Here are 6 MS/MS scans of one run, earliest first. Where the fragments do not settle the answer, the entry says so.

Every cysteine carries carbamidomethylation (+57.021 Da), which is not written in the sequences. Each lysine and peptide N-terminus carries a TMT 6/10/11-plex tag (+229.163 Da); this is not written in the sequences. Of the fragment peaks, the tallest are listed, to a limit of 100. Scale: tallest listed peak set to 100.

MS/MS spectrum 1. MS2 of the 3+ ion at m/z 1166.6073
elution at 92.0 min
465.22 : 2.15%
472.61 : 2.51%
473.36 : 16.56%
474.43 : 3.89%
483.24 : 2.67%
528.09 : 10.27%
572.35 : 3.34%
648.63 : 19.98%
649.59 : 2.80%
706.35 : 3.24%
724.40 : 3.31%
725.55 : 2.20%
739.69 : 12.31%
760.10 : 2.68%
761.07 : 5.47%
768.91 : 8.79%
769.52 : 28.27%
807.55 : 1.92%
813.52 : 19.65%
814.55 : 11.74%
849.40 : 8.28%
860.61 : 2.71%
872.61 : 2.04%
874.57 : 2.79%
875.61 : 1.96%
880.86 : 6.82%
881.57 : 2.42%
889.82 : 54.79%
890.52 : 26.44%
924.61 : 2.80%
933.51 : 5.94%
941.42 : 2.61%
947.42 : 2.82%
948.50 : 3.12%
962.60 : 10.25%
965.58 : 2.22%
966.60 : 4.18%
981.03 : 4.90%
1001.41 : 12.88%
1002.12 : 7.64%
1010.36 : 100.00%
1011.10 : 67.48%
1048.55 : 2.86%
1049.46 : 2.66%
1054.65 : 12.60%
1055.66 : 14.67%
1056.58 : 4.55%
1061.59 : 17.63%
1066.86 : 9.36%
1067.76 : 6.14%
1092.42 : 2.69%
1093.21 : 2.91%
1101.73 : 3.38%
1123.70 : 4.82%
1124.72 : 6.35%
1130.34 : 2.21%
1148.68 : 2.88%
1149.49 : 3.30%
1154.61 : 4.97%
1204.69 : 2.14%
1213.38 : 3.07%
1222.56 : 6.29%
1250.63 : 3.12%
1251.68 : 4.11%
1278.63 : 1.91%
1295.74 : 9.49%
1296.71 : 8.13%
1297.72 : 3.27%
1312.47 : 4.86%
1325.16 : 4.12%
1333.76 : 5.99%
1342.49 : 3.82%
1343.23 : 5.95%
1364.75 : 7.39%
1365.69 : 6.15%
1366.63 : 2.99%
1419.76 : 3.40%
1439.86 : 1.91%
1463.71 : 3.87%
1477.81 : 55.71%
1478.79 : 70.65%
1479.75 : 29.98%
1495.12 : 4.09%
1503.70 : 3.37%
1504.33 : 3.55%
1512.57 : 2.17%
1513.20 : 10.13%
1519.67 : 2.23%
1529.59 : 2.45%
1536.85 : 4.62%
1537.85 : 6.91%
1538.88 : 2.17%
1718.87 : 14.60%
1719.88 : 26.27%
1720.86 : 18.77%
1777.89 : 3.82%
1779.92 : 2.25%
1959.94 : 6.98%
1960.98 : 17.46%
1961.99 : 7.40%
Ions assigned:
| m/z | ion |
|---|---|
| 473.36 | y2 |
| 572.35 | y3 |
| 813.52 | y6 |
| 1054.65 | y9 |
| 528.09 | y9(2+) |
| 1295.74 | y12 |
| 648.63 | y12(2+) |
| 1439.86 | y14 |
| 1536.85 | y15 |
| 768.91 | y15(2+) |
| 1777.89 | y18 |
| 889.82 | y18(2+) |
| 1010.36 | y21(2+) |
| 1066.86 | y22(2+) |
| 874.57 | b6 |
| 1048.55 | b8 |
| 1250.63 | b10 |
| 1477.81 | b12 |
| 739.69 | b12(2+) |
| 1718.87 | b15 |
| 1959.94 | b18 |
| 474.43 | y2 M+1 |
| 814.55 | y6 M+1 |
| 875.61 | b6 M+1 |
| 1296.71 | y12 M+1 |
Proposed peptides:
1) TNLTSQSSTTNLPGSPGSPGSPGSPGSPGSVPK with an M+2 precursor (0.40)
2) TN[Deamidated]LTSQSSTTNLPGSPGSPGSPGSPGSPGSVPK with an M+1 precursor (0.25)
3) TNLTSQSSTTN[Deamidated]LPGSPGSPGSPGSPGSPGSVPK with an M+1 precursor (0.20)
4) TNLTSQ[Deamidated]SSTTNLPGSPGSPGSPGSPGSPGSVPK with an M+1 precursor (0.05)
The extra dalton could be deamidation or an isotope peak.
From protein: Serine/threonine-protein phosphatase 4 regulatory subunit 3A (PPP4R3A, Q6IN85)
Protein positions: 754-786
Neutral mass: 3496.800 Da (M+2 peak)

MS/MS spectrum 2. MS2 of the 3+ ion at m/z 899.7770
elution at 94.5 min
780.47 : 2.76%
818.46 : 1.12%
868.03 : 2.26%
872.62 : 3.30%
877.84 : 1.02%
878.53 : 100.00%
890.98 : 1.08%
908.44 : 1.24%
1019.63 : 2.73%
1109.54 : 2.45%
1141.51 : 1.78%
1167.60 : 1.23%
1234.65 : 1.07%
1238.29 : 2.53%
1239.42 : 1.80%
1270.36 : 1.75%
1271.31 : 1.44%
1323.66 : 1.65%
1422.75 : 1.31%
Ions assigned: nothing assigned
Proposed peptides:
1) WSSVEAVCGYGSQEALPM[Oxidation]RPAR with an M+1 precursor (0.60)
Neutral mass: 2696.309 Da (M+1 peak)

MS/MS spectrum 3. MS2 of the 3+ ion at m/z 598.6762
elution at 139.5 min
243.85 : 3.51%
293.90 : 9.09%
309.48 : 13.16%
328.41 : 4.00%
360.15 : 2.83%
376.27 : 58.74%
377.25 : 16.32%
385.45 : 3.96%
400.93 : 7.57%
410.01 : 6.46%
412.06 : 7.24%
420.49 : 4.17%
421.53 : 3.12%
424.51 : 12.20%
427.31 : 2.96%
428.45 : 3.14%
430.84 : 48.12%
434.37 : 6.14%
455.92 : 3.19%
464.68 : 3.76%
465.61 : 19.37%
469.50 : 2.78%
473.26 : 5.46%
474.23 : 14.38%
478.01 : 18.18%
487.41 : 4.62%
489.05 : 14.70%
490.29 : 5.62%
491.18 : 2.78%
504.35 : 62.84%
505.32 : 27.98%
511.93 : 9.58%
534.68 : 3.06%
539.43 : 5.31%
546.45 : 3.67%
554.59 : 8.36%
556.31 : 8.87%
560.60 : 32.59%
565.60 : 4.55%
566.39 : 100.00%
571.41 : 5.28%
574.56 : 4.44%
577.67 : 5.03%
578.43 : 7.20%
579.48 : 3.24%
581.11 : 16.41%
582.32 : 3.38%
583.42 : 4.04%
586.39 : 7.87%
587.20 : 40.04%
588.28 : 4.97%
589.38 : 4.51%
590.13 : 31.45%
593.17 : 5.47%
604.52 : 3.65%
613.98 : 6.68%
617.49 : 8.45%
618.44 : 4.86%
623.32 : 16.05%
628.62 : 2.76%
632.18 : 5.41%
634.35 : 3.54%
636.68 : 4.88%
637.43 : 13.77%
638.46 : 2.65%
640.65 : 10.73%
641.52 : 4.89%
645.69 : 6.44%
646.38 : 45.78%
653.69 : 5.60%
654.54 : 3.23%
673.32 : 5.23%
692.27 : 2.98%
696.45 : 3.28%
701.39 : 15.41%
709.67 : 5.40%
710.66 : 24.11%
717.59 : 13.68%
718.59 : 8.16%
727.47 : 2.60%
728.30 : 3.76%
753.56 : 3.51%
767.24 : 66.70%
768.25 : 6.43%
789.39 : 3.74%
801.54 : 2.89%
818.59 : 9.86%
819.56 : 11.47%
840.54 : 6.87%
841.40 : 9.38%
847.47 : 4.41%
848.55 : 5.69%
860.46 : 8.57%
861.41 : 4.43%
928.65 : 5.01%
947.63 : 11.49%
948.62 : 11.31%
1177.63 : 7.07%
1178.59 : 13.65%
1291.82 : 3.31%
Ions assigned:
| m/z | ion |
|---|---|
| 376.27 | y1 |
| 504.35 | y2 |
| 617.49 | y3 |
| 309.48 | y3(2+) |
| 847.47 | y5 |
| 424.51 | y5(2+) |
| 489.05 | y6(2+) |
| 539.43 | y7(2+) |
| 604.52 | b3 |
| 717.59 | b4 |
| 818.59 | b5 |
| 947.63 | b6 |
| 474.23 | b6(2+) |
| 1177.63 | b8 |
| 586.39 | b3-H2O |
| 505.32 | y2 M+1 |
| 718.59 | b4 M+1 |
Proposed peptides:
1) FLNLTEN[Deamidated]DIQK (0.98)
Mods: deamidation on N7
Molecular formula: C75[13C]8H134N16[15N]2O25
From protein: Lymphocyte cytosolic protein 2 (LCP2, Q13094)
Protein positions: 46-56
Neutral mass: 1793.007 Da

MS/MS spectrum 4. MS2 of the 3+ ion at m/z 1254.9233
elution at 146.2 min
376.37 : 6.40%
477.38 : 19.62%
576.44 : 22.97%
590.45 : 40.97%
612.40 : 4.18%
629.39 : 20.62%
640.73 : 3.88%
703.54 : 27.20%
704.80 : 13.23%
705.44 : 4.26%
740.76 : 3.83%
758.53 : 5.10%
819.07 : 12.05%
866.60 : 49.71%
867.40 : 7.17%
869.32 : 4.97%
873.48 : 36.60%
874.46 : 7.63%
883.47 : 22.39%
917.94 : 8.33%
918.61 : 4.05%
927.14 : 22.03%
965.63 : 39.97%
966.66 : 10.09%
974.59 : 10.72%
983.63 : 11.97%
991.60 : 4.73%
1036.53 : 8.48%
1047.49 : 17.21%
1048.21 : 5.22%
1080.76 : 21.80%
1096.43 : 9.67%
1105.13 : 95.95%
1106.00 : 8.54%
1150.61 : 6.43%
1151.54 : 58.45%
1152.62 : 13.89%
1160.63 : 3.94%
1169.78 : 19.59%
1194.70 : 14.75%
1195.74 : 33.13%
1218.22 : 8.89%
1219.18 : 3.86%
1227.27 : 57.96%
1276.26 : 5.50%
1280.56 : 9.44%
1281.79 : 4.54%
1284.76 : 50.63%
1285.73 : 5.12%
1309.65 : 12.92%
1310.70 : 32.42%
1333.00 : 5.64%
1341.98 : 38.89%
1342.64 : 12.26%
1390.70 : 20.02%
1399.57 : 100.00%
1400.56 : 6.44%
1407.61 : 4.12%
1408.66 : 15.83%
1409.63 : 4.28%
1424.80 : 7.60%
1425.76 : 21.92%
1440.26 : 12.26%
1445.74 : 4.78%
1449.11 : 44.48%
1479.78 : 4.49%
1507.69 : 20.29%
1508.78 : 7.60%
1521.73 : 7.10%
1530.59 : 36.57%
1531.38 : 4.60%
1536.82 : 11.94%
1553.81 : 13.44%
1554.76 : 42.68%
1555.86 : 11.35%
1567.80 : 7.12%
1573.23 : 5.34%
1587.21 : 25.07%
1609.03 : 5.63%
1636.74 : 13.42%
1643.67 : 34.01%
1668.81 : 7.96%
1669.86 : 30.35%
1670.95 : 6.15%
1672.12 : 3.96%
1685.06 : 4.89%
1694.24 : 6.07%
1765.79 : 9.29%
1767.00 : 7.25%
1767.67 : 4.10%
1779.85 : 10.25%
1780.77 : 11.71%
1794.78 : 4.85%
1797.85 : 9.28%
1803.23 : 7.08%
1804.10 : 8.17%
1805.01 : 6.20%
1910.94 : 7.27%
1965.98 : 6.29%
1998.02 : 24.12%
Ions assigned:
| m/z | ion |
|---|---|
| 376.37 | y1 |
| 477.38 | y2 |
| 590.45 | y3 |
| 703.54 | y4 |
| 866.60 | y5 |
| 965.63 | y6 |
| 1080.76 | y7 |
| 1195.74 | y8 |
| 1310.70 | y9 |
| 1425.76 | y10 |
| 1554.76 | y11 |
| 1669.86 | y12 |
| 1797.85 | y13 |
| 1910.94 | y14 |
| 1998.02 | y15 |
| 1445.74 | y22(2+) |
| 1567.80 | y24(2+) |
| 629.39 | b3 |
| 758.53 | b4 |
| 873.48 | b5 |
| 1036.53 | b6 |
| 1151.54 | b7 |
| 576.44 | b7(2+) |
| 1280.56 | b8 |
| 640.73 | b8(2+) |
| 1408.66 | b9 |
| 704.80 | b9(2+) |
| 1507.69 | b10 |
| 1636.74 | b11 |
| 819.07 | b11(2+) |
| 1765.79 | b12 |
| 883.47 | b12(2+) |
| 927.14 | b13(2+) |
| 1965.98 | b14 |
| 983.63 | b14(2+) |
| 1047.49 | b15(2+) |
| 1105.13 | b16(2+) |
| 1169.78 | b17(2+) |
| 1227.27 | b18(2+) |
| 1284.76 | b19(2+) |
| 1341.98 | b20(2+) |
| 1399.57 | b21(2+) |
| 1449.11 | b22(2+) |
| 1530.59 | b23(2+) |
| 1587.21 | b24(2+) |
| 1643.67 | b25(2+) |
| 1694.24 | b26(2+) |
| 1536.82 | y11-H2O |
| 1779.85 | y13-H2O |
| 612.40 | b3-NH3 |
| 917.94 | b13-H2O(2+) |
| 974.59 | b14-H2O(2+) |
| 1160.63 | b17-H2O(2+) |
| 1218.22 | b18-H2O(2+) |
| 1440.26 | b22-H2O(2+) |
| 1521.73 | b23-H2O(2+) |
| 1479.78 | a10 |
| 1390.70 | b21-H2O(2+) or b9-H2O |
| 867.40 | y5 M+1 |
| 874.46 | b5 M+1 |
| 966.66 | y6 M+1 |
| 1152.62 | b7 M+1 |
| 1409.63 | b9 M+1 |
| 1508.78 | b10 M+1 |
| 1555.86 | y11 M+1 |
| 1670.95 | y12 M+1 |
| 1780.77 | y13-H2O M+1 |
Proposed peptides:
1) RQDEDYDEQVEESLQDEDDN[Deamidated]DVYILTK (0.95)
Mods: deamidation on N20
Molecular formula: C153[13C]8H246N36[15N]2O65
From protein: Importin-5 (IPO5, O00410)
Protein positions: 815-841
Neutral mass: 3761.748 Da

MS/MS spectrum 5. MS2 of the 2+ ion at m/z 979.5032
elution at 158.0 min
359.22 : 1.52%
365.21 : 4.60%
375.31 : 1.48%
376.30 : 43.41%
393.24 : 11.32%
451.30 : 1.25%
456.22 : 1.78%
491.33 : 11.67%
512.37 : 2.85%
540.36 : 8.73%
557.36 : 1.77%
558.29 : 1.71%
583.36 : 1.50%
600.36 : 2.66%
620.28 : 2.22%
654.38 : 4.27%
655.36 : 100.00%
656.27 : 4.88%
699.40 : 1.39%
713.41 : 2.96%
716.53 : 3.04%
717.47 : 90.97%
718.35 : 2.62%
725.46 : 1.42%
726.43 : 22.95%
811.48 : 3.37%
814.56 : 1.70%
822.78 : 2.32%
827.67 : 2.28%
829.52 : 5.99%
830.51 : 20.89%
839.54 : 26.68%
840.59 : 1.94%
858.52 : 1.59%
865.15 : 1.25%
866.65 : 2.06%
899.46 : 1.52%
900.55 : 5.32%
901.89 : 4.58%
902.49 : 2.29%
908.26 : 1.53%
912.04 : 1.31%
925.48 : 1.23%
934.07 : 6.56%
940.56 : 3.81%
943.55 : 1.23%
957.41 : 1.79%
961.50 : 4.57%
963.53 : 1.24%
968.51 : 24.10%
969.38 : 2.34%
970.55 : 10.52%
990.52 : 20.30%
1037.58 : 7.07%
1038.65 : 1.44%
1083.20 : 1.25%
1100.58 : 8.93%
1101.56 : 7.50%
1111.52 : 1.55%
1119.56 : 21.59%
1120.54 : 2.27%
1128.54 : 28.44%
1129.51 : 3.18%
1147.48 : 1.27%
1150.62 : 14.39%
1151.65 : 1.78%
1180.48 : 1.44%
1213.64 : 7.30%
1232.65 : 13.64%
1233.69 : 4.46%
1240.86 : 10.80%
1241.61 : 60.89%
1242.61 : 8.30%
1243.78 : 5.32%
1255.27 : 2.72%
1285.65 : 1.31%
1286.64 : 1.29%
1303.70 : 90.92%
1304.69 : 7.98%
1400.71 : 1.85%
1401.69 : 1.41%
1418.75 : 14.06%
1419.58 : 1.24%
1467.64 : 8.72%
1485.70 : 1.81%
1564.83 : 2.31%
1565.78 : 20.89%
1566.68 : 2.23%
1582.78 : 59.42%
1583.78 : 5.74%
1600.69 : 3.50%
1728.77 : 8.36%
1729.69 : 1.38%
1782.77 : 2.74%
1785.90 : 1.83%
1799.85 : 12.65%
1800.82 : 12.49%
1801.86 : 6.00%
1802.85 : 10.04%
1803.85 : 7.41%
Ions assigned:
| m/z | ion |
|---|---|
| 376.30 | y1 |
| 491.33 | y2 |
| 620.28 | y3 |
| 717.47 | y4 |
| 830.51 | y5 |
| 990.52 | y6 |
| 1119.56 | y7 |
| 1232.65 | y8 |
| 1303.70 | y9 |
| 1418.75 | y10 |
| 1565.78 | y11 |
| 393.24 | b1 |
| 540.36 | b2 |
| 655.36 | b3 |
| 726.43 | b4 |
| 839.54 | b5 |
| 968.51 | b6 |
| 1128.54 | b7 |
| 1241.61 | b8 |
| 1467.64 | b10 |
| 1582.78 | b11 |
| 1564.83 | b11-H2O |
| 365.21 | a1 |
| 512.37 | a2 |
| 811.48 | a5 |
| 940.56 | a6 |
| 1100.58 | a7 |
| 1213.64 | a8 |
| 970.55 | parent-H2O(2+) |
| 656.27 | b3 M+1 |
| 718.35 | y4 M+1 |
| 840.59 | b5 M+1 |
| 969.38 | b6 M+1 |
| 1120.54 | y7 M+1 |
| 1129.51 | b7 M+1 |
| 1233.69 | y8 M+1 |
| 1242.61 | b8 M+1 |
| 1304.69 | y9 M+1 |
| 1419.58 | y10 M+1 |
| 1566.68 | y11 M+1 |
| 1583.78 | b11 M+1 |
Proposed peptides:
1) YFDALECLPEDK (0.99)
Mods: only the fixed ones
Molecular formula: C83[13C]8H138N16[15N]2O27S
From protein: Ubiquitin-like modifier-activating enzyme 1 (UBA1, P22314)
Protein positions: 425-436
Neutral mass: 1956.992 Da

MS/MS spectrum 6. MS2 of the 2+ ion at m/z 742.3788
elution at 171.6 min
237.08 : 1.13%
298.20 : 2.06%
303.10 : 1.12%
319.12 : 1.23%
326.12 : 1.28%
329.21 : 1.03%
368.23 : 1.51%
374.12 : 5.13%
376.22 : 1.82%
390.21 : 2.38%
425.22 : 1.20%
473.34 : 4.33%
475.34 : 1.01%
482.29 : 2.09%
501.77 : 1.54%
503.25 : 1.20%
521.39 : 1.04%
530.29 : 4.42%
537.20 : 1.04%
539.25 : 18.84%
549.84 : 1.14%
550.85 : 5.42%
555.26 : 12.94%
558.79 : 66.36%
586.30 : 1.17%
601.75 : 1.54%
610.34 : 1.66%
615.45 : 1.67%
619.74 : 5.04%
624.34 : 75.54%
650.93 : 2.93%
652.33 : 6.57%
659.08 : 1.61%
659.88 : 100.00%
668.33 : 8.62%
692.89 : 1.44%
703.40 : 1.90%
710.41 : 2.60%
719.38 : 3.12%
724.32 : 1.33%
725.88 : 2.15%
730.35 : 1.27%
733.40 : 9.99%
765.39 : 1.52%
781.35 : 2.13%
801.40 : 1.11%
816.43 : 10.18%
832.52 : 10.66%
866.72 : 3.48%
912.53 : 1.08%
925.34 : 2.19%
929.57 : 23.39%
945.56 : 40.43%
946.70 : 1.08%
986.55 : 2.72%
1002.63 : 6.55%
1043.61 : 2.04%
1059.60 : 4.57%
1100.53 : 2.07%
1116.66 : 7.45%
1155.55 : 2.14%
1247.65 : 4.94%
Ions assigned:
| m/z | ion |
|---|---|
| 368.23 | y3 |
| 482.29 | y5 |
| 539.25 | y6 |
| 652.33 | y7 |
| 1155.55 | y11 |
| 719.38 | b4 |
| 832.52 | b5 |
| 945.56 | b6 |
| 1002.63 | b7 |
| 1059.60 | b8 |
| 1116.66 | b9 |
| 1247.65 | b10 |
| 555.26 | b3-NH3 |
| 733.40 | parent-H2O(2+) |
| 946.70 | b6 M+1 |
Proposed peptides:
1) VNEM[Oxidation]IIGGGMAF (0.99)
Mods: oxidation on M4
Molecular formula: C62[13C]4H107N14[15N]O19S2
From protein: Phosphoglycerate kinase 1 (PGK1, P00558)
Protein positions: 231-242
Neutral mass: 1482.743 Da

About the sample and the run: Source species: Homo sapiens. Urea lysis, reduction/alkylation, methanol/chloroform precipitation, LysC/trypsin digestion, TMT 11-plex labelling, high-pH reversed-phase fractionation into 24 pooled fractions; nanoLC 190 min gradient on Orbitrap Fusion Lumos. Experimental condition: run type: fraction series; strain: Jurkat; material: cells; health: T-cell acute lymphoblastic leukemia cell line; time: 4 hours; tmt channels: vehicle (DMSO) x3, ALV1 1 µM, ALV2 1 µM; fraction: 9. Protease for the digest: trypsin. These are CID spectra acquired on Orbitrap Fusion Lumos. MS2 resolution: low (0.5 m/z tolerance).